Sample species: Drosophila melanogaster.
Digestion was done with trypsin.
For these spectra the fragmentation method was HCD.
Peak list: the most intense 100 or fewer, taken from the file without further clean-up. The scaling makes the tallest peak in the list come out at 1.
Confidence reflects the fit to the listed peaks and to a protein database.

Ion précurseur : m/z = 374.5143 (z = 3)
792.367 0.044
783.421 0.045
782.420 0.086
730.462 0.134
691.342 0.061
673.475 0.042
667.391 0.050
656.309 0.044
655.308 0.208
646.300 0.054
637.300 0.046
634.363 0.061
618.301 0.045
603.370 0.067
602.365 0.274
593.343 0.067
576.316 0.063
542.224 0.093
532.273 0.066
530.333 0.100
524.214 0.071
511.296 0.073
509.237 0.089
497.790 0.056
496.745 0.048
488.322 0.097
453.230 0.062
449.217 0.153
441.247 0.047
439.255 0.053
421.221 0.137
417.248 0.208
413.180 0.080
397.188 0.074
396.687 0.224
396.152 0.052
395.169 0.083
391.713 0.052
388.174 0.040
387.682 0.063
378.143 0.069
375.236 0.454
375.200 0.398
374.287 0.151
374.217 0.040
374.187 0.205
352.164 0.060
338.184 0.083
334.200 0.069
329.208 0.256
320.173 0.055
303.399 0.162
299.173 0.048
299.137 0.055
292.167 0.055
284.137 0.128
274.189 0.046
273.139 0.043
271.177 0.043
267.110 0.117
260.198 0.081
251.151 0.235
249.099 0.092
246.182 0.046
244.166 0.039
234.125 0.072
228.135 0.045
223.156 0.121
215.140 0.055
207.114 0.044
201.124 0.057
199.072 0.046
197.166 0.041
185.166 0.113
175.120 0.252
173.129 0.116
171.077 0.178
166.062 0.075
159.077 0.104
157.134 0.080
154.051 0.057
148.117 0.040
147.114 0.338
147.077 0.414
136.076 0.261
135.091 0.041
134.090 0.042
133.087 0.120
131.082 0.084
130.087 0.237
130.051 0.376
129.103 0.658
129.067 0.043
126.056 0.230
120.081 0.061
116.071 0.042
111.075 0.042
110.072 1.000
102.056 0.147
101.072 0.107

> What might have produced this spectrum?
ESLHLEEHQ (0.99)

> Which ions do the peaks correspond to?
immonium Q	101.072
a1	102.056
immonium H	110.072
immonium H isotope	111.075
y1-H2O	129.067
y1-NH3	130.051
y1	147.077
b2-H2O	199.072
y2-NH3	267.110
y2	284.137
int. SLH-H2O	320.173
int. SLH	338.184
y6-H2O++	387.682
y6-NH3++	388.174
y3-H2O	395.169
y3-NH3	396.152
y6++	396.687
y6++ isotope	397.188
y3	413.180
b4-H2O	449.217
y7++	453.230
y8++	496.745
int. HLEE	509.237
y4-H2O	524.214
y4	542.224
y5-H2O	637.300
y5	655.308
y5 isotope	656.309
b6-H2O	691.342
y6	792.367
Probably co-isolated: KLVDHIGNVK [z=3] - y1 147.114, y2 246.182, y4 417.248, y5 530.333, b5 593.343, y6 667.391, y7 782.420